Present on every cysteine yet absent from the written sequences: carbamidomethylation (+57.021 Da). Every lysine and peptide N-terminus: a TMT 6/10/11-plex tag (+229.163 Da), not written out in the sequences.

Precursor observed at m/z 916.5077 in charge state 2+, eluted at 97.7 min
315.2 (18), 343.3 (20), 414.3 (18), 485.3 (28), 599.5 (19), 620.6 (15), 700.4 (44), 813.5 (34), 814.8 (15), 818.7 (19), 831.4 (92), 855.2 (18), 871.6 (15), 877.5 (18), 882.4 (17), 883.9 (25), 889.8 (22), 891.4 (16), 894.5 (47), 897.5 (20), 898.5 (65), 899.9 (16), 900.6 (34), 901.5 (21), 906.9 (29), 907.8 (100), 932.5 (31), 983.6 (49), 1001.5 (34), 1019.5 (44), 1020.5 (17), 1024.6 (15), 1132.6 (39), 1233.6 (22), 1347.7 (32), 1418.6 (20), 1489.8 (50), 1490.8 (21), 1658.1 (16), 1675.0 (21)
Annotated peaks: a1 (315.2), b1 (343.3), b2 (414.3), b3 (485.3), b4 (599.5), b5 (700.4), b6 (813.5), y8 (831.4), b7-18 (882.4), b7 (900.6), b7 iso1 (901.5), parent-18(2+) (907.8), y9 (932.5), b8-18 (983.6), b8 (1001.5), y10 (1019.5), y10 iso1 (1020.5), y11 (1132.6), y12 (1233.6), y13 (1347.7), y14 (1418.6), y15 (1489.8), y15 iso1 (1490.8)
Leading candidate: LAANTLSTPSGSSLQR
Confidence in the match: confident, 99%
Other contenders: none
Elemental formula: C74[13C]4H135N22[15N]O27
Calculated mass: 1831.0002 Da
Mass error: +0.3 ppm
Intensity explained: 67%
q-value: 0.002
Species: Homo sapiens
Neutral mass: 1831.001 Da

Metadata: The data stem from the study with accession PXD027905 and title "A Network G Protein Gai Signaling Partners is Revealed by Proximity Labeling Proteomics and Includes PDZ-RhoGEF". Source organism: Homo sapiens. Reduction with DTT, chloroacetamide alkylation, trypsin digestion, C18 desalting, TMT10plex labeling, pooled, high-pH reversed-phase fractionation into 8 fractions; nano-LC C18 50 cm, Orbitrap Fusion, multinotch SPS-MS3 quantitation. The digesting enzyme was trypsin. Instrument: Orbitrap Fusion, CID. Fragment masses are of low resolution, good to about 0.5 m/z.